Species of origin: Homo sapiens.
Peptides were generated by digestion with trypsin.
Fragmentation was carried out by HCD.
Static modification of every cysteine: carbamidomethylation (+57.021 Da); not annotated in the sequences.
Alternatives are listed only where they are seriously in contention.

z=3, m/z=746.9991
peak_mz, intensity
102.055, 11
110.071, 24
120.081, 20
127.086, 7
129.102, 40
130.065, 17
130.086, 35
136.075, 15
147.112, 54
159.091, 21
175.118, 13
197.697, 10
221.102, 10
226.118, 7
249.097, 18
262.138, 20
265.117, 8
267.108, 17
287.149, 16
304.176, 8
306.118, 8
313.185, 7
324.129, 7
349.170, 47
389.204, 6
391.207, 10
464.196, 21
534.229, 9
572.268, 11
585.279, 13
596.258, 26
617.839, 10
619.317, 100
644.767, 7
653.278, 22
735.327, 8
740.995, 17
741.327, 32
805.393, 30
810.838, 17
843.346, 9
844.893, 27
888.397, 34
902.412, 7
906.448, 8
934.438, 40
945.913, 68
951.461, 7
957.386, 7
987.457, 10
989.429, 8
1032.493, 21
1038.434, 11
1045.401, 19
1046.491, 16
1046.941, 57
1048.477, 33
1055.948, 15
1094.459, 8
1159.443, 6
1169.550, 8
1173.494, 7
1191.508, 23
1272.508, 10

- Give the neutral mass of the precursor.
  From (m/z − 1.00728) × 3 we get 2237.975 Da.

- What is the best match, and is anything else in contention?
  1) FRSLDWENPTEREDDSDK, very strong

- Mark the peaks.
  - 102.055: imm E
- 120.081: imm F
- 129.102: y1-H2O
- 130.086: y1-NH3
- 147.112: y1
- 159.091: imm W
- 262.138: y2
- 287.149: b2-NH3
- 304.176: b2
- 349.170: y3
- 391.207: b3
- 464.196: y4
- 596.258: y10 2+
- 619.317: b5
- 644.767: y11-NH3 2+
- 653.278: y11 2+
- 740.995: prec-H2O 3+
- 741.327: prec-NH3 3+
- 805.393: b6
- 810.838: y13 2+
- 888.397: b14 2+
- 906.448: a7
- 934.438: b7
- 945.913: b15 2+
- 989.429: b16 2+
- 1038.434: b17-NH3 2+
- 1046.941: b17 2+
- 1048.477: b8
- 1094.459: y9
- 1173.494: y10-H2O
- 1191.508: y10

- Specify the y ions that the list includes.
  y1, y2, y3, y4, y9, y10, y11 and y13.